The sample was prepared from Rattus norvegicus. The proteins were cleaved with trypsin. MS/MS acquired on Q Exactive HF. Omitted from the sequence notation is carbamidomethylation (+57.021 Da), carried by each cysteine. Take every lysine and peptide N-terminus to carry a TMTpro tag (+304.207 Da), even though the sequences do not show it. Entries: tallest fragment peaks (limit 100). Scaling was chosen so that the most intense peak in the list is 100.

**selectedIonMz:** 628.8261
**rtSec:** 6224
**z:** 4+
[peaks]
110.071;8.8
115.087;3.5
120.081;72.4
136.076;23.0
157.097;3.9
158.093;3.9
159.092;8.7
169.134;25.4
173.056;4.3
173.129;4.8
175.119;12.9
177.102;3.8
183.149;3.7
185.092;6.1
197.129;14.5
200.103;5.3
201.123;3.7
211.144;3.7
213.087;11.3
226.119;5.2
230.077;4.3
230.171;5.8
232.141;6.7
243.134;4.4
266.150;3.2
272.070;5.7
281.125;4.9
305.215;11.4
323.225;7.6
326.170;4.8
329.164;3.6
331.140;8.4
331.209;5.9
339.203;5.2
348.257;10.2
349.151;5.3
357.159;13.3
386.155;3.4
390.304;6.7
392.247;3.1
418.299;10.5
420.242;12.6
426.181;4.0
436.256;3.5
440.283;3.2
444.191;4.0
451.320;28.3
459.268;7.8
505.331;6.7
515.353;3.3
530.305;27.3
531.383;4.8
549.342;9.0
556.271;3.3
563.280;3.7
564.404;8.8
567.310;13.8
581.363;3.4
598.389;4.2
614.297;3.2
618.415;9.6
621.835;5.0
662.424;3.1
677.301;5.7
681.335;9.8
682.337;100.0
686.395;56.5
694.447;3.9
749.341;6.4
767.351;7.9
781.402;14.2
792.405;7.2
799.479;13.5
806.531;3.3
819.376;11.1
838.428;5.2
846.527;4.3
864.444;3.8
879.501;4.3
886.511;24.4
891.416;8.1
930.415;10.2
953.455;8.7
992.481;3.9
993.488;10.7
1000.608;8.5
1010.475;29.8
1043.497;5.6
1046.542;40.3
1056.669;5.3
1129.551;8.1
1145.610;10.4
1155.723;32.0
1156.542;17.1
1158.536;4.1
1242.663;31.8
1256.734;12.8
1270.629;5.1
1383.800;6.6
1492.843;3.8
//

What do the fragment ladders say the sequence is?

Neutral precursor mass: 2511.275 Da, from m/z 628.8261 at charge 4+.

y ladder, starting at 19.018 for water plus a proton, read from the C-terminus:
y1 175.119: +156.101 = R
y2 232.141: +57.022 = G
y3 331.209: +99.068 = V
y4 459.268: +128.059 = Q
y5 530.305: +71.037 = A
y 686.395: +156.090 = a gap that could be R, or G + V
y 799.479: +113.084 = L/I
y 886.511: +87.032 = S
y 1046.542: +160.031 = C(+57.02)
y 1145.610: +99.068 = V
y 1242.663: +97.053 = P
Taking the last y ion from MH+ leaves 1269.62 = a gap, left open

The b series goes from the N-terminus, and its starting value is a proton (1.007):
b1 420.242: +419.235 = D with the terminal +304.21
b2 567.310: +147.068 = F
b3 682.337: +115.027 = D
b4 781.402: +99.065 = V
b5 838.428: +57.026 = G
b6 953.455: +115.027 = D
b7 1010.475: +57.020 = G
b9 1270.629: +260.154 = a gap that could be F + L/I

What the steps support is DFDVGDG[260.154]PVCSL[156.090]AQVGR; they leave the rest open. Leu and Ile weigh the same, so both are written L.

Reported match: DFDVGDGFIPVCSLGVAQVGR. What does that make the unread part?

The gap of 260.154 is FI, calculated 260.152.
The gap of 156.090 is GV, calculated 156.090.
Its calculated mass is 2511.275 Da, and the precursor gives 2511.275.

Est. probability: 99%
Fragment matches:
175.119: y1 +R
232.141: y2 +G
331.209: y3 +V
459.268: y4 +Q
530.305: y5 +A
686.395: y7 +GV
799.479: y8 +L
886.511: y9 +S
1046.542: y10 +C
1145.610: y11 +V
1242.663: y12 +P
621.835: y12 2+
420.242: b1 +D
567.310: b2 +F
682.337: b3 +D
781.402: b4 +V
838.428: b5 +G
953.455: b6 +D
1010.475: b7 +G
1270.629: b9 +FI
158.093: y1-NH3
392.247: a1
157.097: int(VG)
169.134: int(PV-CO)
173.056: int(GD)
173.129: int(SL-CO)
183.149: int(IP-CO)
197.129: int(PV)
200.103: int(AQ)
201.123: int(SL)
211.144: int(IP)
230.077: int(GDG)
357.159: int(PVC)
444.191: int(PVCS)
614.297: int(PVCSLG)
120.081: F immonium
305.215: whole tag